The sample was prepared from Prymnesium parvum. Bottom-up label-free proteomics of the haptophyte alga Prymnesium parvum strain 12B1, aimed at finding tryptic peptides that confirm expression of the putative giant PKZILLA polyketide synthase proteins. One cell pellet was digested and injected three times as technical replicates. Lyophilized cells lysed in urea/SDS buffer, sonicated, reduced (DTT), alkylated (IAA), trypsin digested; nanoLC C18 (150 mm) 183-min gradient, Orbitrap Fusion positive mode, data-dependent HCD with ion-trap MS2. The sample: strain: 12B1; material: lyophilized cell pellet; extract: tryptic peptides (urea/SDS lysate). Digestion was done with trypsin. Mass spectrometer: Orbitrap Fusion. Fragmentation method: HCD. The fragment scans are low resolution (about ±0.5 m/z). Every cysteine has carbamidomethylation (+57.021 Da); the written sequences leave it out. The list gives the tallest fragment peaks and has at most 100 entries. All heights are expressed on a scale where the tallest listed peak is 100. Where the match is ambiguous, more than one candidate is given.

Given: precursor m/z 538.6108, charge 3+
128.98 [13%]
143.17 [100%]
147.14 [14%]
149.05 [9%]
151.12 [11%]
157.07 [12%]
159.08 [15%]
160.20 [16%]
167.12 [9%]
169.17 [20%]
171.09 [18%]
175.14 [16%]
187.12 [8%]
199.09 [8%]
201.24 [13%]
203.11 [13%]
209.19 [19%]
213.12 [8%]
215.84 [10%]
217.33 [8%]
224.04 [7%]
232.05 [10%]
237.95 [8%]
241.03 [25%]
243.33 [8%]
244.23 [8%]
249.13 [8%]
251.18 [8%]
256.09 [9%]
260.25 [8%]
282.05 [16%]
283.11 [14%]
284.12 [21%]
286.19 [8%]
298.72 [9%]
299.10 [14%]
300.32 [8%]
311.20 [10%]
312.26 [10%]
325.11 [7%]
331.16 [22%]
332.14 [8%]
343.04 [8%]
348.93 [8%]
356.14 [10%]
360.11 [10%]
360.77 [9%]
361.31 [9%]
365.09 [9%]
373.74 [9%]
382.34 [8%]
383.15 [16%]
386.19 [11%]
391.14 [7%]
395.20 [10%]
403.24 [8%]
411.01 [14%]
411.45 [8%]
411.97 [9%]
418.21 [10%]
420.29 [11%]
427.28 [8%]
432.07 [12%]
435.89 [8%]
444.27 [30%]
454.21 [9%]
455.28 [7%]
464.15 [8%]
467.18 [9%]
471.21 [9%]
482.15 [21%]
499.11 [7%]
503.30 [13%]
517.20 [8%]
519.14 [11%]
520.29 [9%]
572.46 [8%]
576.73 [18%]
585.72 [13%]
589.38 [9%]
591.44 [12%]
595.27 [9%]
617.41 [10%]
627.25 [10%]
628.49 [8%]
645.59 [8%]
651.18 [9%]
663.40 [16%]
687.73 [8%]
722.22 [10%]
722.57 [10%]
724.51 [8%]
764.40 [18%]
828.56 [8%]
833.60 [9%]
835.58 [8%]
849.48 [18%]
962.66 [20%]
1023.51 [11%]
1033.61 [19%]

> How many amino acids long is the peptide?
Its length is 15 residues.

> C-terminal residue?
Arginine [R].

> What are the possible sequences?
AVSDAHALEEFLVGR (99%)

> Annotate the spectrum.
  143.17 a_2
  171.09 b_2
  175.14 y_1
  331.16 y_3
  383.15 b_8^2
  427.28 y_4-NH3
  444.27 y_4 or b_5
  517.20 y_9^2
  585.72 b_11^2 or y_10^2
  591.44 y_5
  722.57 y_13^2
  849.48 y_7
  1023.51 b_10
  1033.61 y_9

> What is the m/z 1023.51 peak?
m/z 1023.51, ion b_10, the first 10 residues (AVSDAHALEE), charge 1+.

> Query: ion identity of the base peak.
m/z 143.17 is due to a_2, that is, the first 2 residues (AV), charge 1+, minus CO.

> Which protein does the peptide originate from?
Uncharacterized protein (AB1Y20_012781, A0AB34IJT5), residues 807 to 821.

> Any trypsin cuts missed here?
No missed cleavages.